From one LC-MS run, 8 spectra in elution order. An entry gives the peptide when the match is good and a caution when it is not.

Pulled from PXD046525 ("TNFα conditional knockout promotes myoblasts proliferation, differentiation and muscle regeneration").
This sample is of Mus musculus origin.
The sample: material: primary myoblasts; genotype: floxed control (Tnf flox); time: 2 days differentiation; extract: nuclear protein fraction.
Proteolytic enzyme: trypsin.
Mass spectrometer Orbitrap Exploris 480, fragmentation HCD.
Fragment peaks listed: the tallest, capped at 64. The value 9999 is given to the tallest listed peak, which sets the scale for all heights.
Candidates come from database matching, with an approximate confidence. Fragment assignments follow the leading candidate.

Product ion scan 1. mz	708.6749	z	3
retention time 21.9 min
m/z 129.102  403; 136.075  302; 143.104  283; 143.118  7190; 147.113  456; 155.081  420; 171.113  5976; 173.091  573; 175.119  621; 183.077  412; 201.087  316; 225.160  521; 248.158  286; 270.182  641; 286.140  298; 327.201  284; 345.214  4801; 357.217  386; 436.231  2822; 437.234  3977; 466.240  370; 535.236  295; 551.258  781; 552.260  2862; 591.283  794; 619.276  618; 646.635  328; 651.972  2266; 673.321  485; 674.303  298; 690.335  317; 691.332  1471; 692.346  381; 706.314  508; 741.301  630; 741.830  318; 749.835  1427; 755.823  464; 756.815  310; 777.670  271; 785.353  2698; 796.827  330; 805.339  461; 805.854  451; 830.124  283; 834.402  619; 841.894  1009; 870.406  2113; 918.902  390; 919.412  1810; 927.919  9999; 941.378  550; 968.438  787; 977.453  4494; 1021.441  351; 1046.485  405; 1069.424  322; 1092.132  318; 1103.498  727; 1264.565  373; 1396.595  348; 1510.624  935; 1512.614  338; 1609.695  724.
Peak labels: 147.113 y1+, 248.158 y2+, 345.214 y3+, 591.283 y5+, 706.314 y6+, 834.402 y7+, 1046.485 y9+, 1103.498 y10+, 552.260 y10++, 749.835 y14++, 785.353 y15++, 841.894 y16++, 870.406 y17++, 927.919 y18++, 977.453 y19++, 651.972 y19+++, 171.113 b2+, 270.182 b3+, 129.102 y1-H2O+, 327.201 y3-H2O+, 919.412 y18-NH3++, 143.118 a2+, 155.081 internal GP, 286.140 internal N[Deamidated]GL
First choice: AVVN[Deamidated]GLASGNHGPDKDMDPTK - 0.90
Precursor mass error: +3.5 ppm; Bond coverage: 14 of 20; Residues the ladder does not order: A1-V2, S8-H11, P13-D14, M17-D18

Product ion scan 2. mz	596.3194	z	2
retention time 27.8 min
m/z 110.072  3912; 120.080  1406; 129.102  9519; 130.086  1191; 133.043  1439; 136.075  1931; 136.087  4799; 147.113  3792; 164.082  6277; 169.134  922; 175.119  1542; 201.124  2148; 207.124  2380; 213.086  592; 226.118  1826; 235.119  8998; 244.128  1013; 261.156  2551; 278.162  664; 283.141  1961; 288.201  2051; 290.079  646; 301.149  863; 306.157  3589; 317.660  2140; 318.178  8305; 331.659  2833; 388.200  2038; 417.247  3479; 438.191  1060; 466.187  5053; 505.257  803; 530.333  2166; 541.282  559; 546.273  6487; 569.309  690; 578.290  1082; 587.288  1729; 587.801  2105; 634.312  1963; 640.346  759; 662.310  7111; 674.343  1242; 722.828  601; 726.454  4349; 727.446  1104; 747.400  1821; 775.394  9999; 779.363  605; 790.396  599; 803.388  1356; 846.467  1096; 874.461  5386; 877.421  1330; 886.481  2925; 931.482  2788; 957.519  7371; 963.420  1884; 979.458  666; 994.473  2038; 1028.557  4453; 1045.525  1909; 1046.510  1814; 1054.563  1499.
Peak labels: 147.113 y1+, 261.156 y2+, 318.178 y3+, 417.247 y4+, 530.333 y5+, 726.454 y7+, 886.481 y8+, 957.519 y9+, 1028.557 y10+, 164.082 b1+, 235.119 b2+, 306.157 b3+, 466.187 b4+, 662.310 b6+, 331.659 b6++, 775.394 b7+, 388.200 b7++, 874.461 b8+, 931.482 b9+, 1045.525 b10+, 129.102 y1-H2O+, 130.086 y1-NH3+, 244.128 y2-NH3+, 301.149 y3-NH3+, 136.087 a1+, 207.124 a2+, 278.162 a3+, 438.191 a4+, 634.312 a6+, 747.400 a7+, 846.467 a8+, 587.801 parent-NH3++, 110.072 Imm-H, 133.043 Imm-C(cam)
First choice: [Delta:H(2)C(2)]-HAAC[Carbamidomethyl]PVLVGNK - 0.85 or another sequence or form - 0.15
Precursor mass error: +1.0 ppm; Bond coverage: 9 of 10; Residues the ladder does not order: P5-V6

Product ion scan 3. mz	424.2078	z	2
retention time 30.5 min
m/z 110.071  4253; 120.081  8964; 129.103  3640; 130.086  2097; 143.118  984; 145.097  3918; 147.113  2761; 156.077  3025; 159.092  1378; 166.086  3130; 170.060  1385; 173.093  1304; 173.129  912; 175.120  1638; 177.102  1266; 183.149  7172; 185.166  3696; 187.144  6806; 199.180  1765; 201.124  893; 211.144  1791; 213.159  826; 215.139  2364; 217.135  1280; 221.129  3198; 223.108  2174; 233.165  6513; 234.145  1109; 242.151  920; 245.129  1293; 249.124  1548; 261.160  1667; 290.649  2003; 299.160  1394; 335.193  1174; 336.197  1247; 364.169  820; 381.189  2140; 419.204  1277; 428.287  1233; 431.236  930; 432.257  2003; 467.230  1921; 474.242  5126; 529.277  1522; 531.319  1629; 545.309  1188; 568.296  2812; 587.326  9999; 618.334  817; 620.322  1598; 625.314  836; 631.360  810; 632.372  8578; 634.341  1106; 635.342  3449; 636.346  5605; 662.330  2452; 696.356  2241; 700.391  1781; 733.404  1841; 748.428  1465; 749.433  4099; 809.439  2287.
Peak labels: 166.086 y1+, 223.108 y2+, 467.230 y4+, 381.189 b3+, 625.314 b5+, 110.071 Imm-H, 120.081 Imm-F
First choice: KDHPFGF - 0.30 or another sequence or form - 0.70

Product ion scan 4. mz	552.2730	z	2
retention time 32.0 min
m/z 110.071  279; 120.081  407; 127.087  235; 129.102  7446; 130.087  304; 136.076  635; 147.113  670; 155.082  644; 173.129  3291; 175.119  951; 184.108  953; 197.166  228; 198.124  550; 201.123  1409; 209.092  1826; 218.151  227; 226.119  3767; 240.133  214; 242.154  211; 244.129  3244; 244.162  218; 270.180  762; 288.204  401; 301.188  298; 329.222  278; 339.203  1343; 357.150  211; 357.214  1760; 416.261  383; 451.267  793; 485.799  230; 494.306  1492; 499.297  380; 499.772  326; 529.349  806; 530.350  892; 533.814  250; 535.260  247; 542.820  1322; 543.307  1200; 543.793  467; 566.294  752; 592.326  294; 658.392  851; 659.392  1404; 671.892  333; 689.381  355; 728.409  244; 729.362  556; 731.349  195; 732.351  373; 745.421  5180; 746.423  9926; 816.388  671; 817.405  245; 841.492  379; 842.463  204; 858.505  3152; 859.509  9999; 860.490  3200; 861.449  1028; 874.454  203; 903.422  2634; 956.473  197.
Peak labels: 175.119 y1+, 288.204 y2+, 451.267 y3+, 566.294 y4+, 729.362 y5+, 816.388 y6+, 903.422 y7+, 201.123 b2+, 173.129 a2+, 136.076 Imm-Y
First choice: SLSSYN[Deamidated]YIR - 0.90
Precursor mass error: +1.8 ppm; Bond coverage: 7 of 8; Residues the ladder does not order: S1-L2

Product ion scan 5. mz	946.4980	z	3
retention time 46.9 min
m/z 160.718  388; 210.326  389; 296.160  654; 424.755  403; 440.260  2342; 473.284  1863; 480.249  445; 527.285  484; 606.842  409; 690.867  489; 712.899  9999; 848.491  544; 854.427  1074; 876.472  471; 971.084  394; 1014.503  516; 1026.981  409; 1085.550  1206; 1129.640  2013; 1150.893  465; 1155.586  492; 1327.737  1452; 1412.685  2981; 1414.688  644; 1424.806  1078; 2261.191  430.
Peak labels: 440.260 y4+, 848.491 y8+, 424.755 y8++, 473.284 y9++, 1129.640 y11+, 1327.737 y13+, 1424.806 y14+, 712.899 y14++, 876.472 y17++, 1014.503 b9+, 1085.550 b10+, 1412.685 b13+, 854.427 b16++, 606.842 y12-H2O++, 2261.191 y22-NH3+, 296.160 internal PPT, 480.249 internal PPTPS
First choice: EQTTVKPTEAPTEPPTPSPPPTIPPAR with an M+1 precursor - 0.90
Bond coverage: 8 of 26; Residues the ladder does not order: E1-E9, P11-E13, P15-T16, P17-S18, P20-I23, P24-R27

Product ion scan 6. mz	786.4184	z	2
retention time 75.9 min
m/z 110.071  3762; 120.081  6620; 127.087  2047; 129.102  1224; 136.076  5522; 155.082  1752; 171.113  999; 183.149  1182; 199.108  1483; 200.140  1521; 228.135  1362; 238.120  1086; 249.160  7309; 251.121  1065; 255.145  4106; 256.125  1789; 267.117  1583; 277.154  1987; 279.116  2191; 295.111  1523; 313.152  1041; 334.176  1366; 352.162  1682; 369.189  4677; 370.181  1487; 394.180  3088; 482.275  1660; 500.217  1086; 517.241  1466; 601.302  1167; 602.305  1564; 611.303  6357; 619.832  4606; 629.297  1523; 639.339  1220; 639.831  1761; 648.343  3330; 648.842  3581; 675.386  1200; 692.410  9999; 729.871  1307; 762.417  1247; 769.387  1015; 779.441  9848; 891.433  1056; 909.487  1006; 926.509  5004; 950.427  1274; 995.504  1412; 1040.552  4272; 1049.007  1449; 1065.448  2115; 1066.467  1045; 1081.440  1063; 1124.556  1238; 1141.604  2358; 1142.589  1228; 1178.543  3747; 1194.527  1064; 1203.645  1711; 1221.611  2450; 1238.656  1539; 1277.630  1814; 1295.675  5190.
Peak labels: 255.145 y2+, 369.189 y3+, 482.275 y4+, 692.410 y6+, 779.441 y7+, 926.509 y8+, 1040.552 y9+, 1141.604 y10+, 1238.656 y11+, 619.832 y11++, 1295.675 y12+, 648.343 y12++, 729.871 y13++, 277.154 b2+, 334.176 b3+, 1203.645 b11+, 352.162 y3-NH3+, 675.386 y6-NH3+, 762.417 y7-NH3+, 909.487 y8-NH3+, 1221.611 y11-NH3+, 639.339 y12-H2O++, 639.831 y12-NH3++, 629.297 b6-NH3+, 249.160 a2+, 127.087 internal GP-CO, 155.082 internal GP, 171.113 internal PT-CO, 199.108 internal PT, 200.140 internal IN-CO, 228.135 internal IN, 313.152 internal PTN, 110.071 Imm-H, 120.081 Imm-F, 136.076 Imm-Y, 648.842 y12++ M+1
First choice: LYGPTNFSPIINHV - 0.99
Precursor mass error: +5.0 ppm; Bond coverage: 11 of 13; Residues the ladder does not order: P9-I10, H13-V14

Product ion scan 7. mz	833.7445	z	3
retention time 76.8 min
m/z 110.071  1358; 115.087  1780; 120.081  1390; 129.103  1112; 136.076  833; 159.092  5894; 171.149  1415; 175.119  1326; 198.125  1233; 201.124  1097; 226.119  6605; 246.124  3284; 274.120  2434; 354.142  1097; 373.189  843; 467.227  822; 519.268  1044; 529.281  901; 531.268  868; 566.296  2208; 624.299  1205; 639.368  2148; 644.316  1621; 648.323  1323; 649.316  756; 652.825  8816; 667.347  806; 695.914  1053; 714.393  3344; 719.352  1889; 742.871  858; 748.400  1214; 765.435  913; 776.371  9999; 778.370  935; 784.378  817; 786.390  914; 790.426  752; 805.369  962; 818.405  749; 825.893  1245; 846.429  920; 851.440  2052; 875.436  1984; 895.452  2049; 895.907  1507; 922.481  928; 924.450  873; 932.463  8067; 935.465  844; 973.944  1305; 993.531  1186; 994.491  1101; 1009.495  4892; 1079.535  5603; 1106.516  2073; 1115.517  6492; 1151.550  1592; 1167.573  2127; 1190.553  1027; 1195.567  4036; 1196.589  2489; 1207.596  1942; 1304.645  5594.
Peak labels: 175.119 y1+, 519.268 y4+, 648.323 y5+, 719.352 y6+, 776.371 y7+, 875.436 y8+, 932.463 y9+, 1079.535 y10+, 1207.596 y11+, 1304.645 y12+, 652.825 y12++, 354.142 b3+, 467.227 b4+, 566.296 b5+, 667.347 b6+, 895.452 b8+, 1009.495 b10+, 1195.567 b11+, 784.378 b14++, 531.268 y10-H2O++, 1190.553 y11-NH3+, 644.316 y12-NH3++, 748.400 b7-H2O+, 935.465 b9-NH3+, 198.125 internal PQ-CO, 201.124 internal VT, 226.119 internal PQ, 373.189 internal PQF, 529.281 internal PQFGV, 110.071 Imm-H, 120.081 Imm-F, 159.092 Imm-W
First choice: TN[Deamidated]HLVTVEGGWPQFGVGAEIC[Carbamidomethyl]AR - 0.95
Precursor mass error: +4.2 ppm; Bond coverage: 16 of 22; Residues the ladder does not order: T1-H3, V7-E8, I20-A22

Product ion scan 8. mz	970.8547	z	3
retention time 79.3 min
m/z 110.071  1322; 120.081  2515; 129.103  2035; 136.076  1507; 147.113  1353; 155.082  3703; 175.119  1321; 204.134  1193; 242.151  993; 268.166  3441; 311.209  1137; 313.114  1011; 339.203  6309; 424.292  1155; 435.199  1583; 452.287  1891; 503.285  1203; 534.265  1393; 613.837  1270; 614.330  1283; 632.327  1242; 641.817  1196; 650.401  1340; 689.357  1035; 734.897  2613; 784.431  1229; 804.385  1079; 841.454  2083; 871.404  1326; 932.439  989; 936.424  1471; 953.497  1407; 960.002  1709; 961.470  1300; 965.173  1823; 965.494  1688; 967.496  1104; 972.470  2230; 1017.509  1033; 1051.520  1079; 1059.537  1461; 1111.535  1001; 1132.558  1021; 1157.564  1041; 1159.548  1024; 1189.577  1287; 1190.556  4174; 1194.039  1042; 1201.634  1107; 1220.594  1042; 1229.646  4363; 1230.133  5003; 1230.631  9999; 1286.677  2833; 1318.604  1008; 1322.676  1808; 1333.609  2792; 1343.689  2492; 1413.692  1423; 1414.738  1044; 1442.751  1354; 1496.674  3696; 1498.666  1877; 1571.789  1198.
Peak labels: 147.113 y1+, 204.134 y2+, 503.285 y5+, 632.327 y6+, 1229.646 y12+, 1343.689 y13+, 1442.751 y14+, 1571.789 y15+, 960.002 y18++, 1059.537 y20++, 1201.634 y23++, 1230.133 y24++, 1286.677 y25++, 155.082 b2+, 268.166 b3+, 339.203 b4+, 452.287 b5+, 613.837 b13++, 734.897 b15++, 784.431 b16++, 841.454 b17++, 129.103 y1-H2O+, 311.209 a4+, 424.292 a5+, 965.173 parent-NH3+++, 242.151 internal IQ, 110.071 Imm-H, 1230.631 y24++ M+1
First choice: PGLAIGGNIQAPHLEVNPSSVNIEGLEGK - 0.99
Precursor mass error: +6.0 ppm; Bond coverage: 16 of 28; Residues the ladder does not order: P1-G2, G7-I9, Q10-A11, P12-H13, P18-I23, G25-E27